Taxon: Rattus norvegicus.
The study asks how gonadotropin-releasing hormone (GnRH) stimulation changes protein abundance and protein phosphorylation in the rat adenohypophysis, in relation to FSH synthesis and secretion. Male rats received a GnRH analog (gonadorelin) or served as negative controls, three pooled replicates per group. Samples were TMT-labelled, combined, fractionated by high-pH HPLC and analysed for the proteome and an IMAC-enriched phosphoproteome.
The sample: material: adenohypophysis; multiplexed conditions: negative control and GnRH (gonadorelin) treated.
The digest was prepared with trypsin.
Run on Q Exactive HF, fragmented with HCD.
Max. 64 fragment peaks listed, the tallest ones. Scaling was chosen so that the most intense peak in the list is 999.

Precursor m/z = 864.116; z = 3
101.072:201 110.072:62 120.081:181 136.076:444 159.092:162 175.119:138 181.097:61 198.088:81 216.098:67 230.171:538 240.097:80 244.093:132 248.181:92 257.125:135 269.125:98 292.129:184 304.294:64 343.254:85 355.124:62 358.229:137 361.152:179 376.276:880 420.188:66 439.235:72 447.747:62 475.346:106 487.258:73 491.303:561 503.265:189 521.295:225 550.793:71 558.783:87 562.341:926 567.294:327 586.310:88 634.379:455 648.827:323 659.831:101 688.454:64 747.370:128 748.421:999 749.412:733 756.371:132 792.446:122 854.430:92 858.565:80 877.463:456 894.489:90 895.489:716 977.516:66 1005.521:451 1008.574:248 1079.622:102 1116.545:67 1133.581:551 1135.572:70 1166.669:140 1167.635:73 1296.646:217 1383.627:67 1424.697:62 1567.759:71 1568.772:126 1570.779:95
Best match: (tmt)-QYLDQQQYQSALFWADK(tmt), very strong, 99%
Explained intensity: 71%
Bond coverage: 15 of 16
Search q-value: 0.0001
From protein: CDC16 cell division cycle 16 homolog (S. cerevisiae) (Cdc16, Q4V884)
Residues: 12-28
Protein's organism: Rattus norvegicus
Fragment assignments:
y1 +K(tmt) 376.276
y2 +D 491.303
y3 +A 562.341
y4 +W 748.421
y5 +F 895.489
y6 +L 1008.574
b1 +(tmt)-Q 358.229
b2 +Y 521.295
b3 +L 634.379
b4 +D 749.412
b5 +Q 877.463
b6 +Q 1005.521
b7 +Q 1133.581
b8 +Y 1296.646
b9 +Q 1424.697
b7-NH3 1116.545
int. QS-H2O 198.088
int. QS 216.098
int. DQ 244.093
int. QQ 257.125
int. QY 292.129
int. QQY 420.188
Imm-Q 101.072
Imm-F 120.081
Imm-Y 136.076
Imm-W 159.092
whole tag 230.171